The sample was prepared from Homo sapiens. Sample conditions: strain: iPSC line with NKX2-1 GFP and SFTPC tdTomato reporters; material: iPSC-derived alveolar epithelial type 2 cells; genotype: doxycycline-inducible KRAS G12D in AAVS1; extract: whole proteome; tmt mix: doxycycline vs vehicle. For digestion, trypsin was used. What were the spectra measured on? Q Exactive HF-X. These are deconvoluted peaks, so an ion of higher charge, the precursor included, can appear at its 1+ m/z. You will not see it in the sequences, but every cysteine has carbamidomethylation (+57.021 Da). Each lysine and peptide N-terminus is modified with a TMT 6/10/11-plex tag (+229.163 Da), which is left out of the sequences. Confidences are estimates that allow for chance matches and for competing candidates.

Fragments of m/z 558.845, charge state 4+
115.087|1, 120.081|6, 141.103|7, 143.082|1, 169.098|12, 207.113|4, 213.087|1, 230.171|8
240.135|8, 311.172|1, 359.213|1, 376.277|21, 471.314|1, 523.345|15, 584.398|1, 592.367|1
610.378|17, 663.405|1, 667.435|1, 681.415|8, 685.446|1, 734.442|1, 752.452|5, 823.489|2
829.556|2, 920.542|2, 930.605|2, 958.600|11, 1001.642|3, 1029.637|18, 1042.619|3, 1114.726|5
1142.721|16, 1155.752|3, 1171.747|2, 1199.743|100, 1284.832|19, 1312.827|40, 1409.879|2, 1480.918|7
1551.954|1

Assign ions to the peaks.
- 376.277: y1+
- 523.345: y2+
- 610.378: y3+
- 681.415: y4+
- 752.452: y5+
- 823.489: y6+
- 920.542: y7+
- 359.213: b1+
- 829.556: b3+
- 958.600: b4+
- 1029.637: b5+
- 1142.721: b6+
- 1199.743: b7+
- 1312.827: b8+
- 1409.879: b9+
- 1480.918: b10+
- 1551.954: b11+
- 592.367: y3-H2O+
- 663.405: y4-H2O+
- 734.442: y5-H2O+
- 930.605: a4+
- 1001.642: a5+
- 1114.726: a6+
- 1171.747: a7+
- 1284.832: a8+
- 115.087: internal AA-CO
- 141.103: internal PA-CO
- 143.082: internal AA
- 169.098: internal PA
- 240.135: internal PAA
- 311.172: internal PAAA
- 120.081: F immonium
- 230.171: cleaved tag

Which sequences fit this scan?
ELKEALGIPAAASFK
How sure: 0.99

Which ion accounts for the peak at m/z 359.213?
The ion at m/z 359.213 is b1+, corresponding to the first residue (E), charge 1+.